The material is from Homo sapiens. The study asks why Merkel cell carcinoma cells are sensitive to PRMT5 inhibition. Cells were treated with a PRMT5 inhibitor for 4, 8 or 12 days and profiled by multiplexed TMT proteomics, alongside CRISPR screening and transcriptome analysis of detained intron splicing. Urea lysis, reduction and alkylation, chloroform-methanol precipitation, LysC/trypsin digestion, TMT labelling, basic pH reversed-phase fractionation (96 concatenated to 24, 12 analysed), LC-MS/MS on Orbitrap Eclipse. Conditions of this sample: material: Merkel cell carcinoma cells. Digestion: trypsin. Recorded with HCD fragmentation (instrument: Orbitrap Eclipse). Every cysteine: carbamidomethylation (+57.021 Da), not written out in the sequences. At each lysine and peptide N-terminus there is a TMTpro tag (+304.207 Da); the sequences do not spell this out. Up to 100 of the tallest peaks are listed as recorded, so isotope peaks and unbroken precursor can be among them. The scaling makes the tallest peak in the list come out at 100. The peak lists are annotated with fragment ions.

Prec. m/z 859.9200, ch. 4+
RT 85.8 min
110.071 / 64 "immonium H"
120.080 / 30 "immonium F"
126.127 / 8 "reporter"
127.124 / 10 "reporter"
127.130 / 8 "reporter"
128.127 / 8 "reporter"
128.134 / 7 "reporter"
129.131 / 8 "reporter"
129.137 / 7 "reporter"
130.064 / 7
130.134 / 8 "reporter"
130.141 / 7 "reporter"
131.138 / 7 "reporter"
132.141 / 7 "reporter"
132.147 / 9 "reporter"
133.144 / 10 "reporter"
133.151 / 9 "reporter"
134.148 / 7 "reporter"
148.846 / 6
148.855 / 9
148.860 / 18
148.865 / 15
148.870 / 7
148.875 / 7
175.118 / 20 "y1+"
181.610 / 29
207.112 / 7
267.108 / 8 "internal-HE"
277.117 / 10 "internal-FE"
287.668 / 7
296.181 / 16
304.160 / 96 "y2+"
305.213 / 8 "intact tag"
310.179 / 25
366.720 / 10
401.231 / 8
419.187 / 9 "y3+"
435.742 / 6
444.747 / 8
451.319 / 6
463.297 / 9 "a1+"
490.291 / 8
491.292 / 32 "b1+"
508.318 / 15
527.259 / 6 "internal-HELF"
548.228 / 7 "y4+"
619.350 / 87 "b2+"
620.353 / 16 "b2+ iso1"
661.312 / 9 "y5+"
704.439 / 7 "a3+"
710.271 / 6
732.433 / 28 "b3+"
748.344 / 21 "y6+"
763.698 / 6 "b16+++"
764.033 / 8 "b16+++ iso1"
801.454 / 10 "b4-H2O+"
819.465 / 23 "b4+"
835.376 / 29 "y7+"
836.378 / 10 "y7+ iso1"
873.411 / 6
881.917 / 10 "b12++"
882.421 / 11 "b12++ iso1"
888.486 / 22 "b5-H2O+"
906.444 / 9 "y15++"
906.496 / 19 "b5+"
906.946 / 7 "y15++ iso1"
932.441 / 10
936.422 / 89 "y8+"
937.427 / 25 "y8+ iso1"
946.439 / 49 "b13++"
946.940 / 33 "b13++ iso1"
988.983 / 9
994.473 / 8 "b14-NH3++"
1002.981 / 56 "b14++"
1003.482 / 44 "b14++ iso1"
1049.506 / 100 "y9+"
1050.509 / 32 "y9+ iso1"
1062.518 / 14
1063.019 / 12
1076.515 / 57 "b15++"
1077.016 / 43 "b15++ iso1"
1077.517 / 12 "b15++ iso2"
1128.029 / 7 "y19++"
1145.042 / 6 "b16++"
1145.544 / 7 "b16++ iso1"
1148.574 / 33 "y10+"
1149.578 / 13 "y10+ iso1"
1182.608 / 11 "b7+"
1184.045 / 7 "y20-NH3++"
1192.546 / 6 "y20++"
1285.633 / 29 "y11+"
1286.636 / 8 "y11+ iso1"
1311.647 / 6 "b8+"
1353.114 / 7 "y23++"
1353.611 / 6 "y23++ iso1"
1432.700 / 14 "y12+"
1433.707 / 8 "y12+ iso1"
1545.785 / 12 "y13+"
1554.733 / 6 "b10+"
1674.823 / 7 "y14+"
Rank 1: WQISSFEEQDAHELFHVITSSLEDER
Confidence: almost certain
Calculated mass: 3435.6544 Da; Error: -1.0 ppm; Matched intensity: 84%; Bond coverage: 24 of 25; Organism: Homo sapiens; Observed mass: 3435.651 Da; Order taken from the database: Q9-D10